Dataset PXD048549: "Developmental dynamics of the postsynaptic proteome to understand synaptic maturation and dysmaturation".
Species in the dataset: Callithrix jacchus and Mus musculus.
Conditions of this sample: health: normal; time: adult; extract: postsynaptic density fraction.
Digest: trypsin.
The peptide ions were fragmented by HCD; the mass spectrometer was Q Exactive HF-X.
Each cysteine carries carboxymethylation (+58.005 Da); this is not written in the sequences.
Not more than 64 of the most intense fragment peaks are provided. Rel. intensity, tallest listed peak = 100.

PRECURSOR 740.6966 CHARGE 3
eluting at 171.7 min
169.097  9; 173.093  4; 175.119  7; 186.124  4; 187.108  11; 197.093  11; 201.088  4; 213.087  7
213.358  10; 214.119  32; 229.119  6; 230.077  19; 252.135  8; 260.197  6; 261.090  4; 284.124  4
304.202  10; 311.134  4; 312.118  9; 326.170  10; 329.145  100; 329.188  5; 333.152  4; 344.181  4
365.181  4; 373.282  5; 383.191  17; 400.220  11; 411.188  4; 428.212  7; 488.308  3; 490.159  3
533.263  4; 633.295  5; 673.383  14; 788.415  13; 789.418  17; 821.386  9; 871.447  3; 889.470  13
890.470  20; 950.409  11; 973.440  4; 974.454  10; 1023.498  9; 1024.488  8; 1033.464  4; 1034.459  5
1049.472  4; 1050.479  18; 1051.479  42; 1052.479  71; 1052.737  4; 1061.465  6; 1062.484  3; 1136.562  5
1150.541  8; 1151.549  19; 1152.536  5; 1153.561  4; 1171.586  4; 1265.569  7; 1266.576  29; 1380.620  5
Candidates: no peptide assigned